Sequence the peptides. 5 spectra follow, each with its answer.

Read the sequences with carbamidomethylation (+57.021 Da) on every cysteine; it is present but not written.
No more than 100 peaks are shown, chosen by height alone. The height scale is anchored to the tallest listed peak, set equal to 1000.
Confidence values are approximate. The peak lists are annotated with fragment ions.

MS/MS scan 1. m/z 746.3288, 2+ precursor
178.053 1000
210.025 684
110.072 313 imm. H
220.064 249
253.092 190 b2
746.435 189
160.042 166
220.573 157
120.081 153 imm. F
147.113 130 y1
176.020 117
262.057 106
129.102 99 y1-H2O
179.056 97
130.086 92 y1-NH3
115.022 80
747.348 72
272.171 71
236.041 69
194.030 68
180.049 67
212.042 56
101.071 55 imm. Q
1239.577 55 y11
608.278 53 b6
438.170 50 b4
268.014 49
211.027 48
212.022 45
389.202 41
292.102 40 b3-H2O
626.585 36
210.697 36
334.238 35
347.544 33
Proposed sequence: HDGQAVTCDDFVK
Conf.: strong
Precursor mass error: -2.0 ppm; Explained intensity: 26%; Bonds covered: 4 of 12; Observed mass: 1490.643 Da

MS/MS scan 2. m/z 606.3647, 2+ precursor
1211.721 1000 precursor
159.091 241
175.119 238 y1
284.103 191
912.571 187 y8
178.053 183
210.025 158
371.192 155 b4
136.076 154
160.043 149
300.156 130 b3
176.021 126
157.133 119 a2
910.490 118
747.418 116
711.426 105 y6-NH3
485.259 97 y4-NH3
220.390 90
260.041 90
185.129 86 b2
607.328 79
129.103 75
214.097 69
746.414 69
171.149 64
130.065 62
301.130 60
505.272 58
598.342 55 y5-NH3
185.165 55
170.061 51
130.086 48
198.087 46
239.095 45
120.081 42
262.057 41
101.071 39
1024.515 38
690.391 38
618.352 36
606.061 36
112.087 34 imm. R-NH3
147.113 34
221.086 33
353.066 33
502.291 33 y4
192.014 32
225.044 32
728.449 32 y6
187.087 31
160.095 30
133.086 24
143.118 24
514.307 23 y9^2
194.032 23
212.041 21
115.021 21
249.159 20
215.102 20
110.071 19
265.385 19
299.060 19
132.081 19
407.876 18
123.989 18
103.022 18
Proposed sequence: ALDAILLGNRR
Conf.: very strong
Precursor mass error: +0.2 ppm; Explained intensity: 42%; Bonds covered: 6 of 10; Observed mass: 1210.715 Da

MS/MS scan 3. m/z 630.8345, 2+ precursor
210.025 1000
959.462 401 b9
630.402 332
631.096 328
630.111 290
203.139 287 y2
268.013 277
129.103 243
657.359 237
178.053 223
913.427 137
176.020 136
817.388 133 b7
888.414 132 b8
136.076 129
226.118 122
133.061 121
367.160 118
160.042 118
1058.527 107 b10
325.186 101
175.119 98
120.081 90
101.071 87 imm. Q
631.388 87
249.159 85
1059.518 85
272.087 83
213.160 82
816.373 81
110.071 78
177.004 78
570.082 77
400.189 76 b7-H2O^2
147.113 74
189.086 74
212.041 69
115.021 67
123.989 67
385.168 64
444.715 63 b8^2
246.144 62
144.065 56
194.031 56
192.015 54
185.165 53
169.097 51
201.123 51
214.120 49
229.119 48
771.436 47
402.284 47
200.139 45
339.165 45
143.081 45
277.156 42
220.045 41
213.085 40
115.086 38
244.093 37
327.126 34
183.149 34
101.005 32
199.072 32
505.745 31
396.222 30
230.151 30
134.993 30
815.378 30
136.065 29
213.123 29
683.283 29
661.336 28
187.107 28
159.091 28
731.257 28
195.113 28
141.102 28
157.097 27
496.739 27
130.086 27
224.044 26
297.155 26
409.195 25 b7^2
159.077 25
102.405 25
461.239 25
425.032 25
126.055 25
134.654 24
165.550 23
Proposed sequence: KCLDQTAAAVLA
Conf.: strong
Precursor mass error: +0.1 ppm; Explained intensity: 16%; Bonds covered: 4 of 11; Observed mass: 1259.654 Da

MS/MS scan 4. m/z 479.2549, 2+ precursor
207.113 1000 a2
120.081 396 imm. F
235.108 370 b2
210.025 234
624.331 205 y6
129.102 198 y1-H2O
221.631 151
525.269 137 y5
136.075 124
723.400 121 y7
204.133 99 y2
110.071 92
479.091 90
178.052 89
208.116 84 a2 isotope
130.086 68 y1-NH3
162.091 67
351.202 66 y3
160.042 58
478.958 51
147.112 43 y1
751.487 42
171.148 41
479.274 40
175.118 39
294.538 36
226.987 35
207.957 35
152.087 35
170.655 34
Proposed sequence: SFVVSSFGK
Conf.: very strong
Precursor mass error: -1.5 ppm; Explained intensity: 68%; Bonds covered: 6 of 8; Observed mass: 956.495 Da

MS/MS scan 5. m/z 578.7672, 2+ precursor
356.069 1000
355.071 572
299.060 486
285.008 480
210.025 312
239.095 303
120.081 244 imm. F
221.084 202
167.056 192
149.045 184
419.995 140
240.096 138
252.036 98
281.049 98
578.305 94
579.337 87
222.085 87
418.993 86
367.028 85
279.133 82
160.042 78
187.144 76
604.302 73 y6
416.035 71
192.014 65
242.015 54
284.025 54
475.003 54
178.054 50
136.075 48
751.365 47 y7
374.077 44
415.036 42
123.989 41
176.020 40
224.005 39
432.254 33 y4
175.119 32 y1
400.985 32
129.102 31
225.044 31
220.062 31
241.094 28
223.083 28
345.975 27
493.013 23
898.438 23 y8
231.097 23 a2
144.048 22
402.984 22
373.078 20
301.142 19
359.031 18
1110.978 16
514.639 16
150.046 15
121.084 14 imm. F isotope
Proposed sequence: EEFFGDVSAR
Conf.: strong
Precursor mass error: +0.2 ppm; Explained intensity: 8%; Bonds covered: 5 of 9; Observed mass: 1155.520 Da

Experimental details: Proteins were cut into peptides with trypsin. Note that the instrument was Orbitrap Fusion. Fragment m/z values are singly charged equivalents where a charge could be assigned, and as recorded otherwise.